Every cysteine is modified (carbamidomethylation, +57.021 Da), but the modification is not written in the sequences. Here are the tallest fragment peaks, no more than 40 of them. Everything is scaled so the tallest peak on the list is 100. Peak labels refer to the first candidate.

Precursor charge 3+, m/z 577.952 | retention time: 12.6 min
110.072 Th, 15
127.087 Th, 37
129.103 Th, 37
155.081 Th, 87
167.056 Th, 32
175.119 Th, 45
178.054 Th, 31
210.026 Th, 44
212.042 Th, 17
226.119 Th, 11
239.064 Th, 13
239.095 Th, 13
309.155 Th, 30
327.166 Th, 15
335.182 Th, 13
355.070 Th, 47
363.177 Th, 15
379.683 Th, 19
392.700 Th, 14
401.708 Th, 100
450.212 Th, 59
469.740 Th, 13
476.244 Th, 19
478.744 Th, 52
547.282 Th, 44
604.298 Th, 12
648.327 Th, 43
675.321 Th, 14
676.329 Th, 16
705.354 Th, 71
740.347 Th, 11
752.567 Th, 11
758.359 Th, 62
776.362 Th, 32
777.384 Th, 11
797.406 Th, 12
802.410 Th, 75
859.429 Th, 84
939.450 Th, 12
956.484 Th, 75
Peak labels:
y1	175.12
y4	476.24
y5	547.28
y6	648.33
y7	705.35
y8	802.41
y8(2+)	401.71
y9	859.43
y10	956.48
y10(2+)	478.74
b2	155.08
b3	226.12
b4	363.18
b5	450.21
b8	675.32
b9	776.36
y8-H2O(2+)	392.70
y10-NH3	939.45
y10-H2O(2+)	469.74
y15-H2O(2+)	676.33
b9-H2O	758.36
b9-H2O(2+)	379.68
a2	127.09
a4	335.18
int PGPG	309.16
int PGAT	327.17
H immonium	110.07
Rank 1: PGAHSPGATPGPGTATAER
How sure: almost certain, 99%
Bond coverage: 13 of 18
Taxon: Homo sapiens
Observed mass: 1730.834 Da

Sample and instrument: This sample is of Homo sapiens origin. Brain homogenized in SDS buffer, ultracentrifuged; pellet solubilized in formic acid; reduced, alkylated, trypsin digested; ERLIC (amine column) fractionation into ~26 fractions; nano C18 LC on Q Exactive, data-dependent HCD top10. Fragmentation by HCD.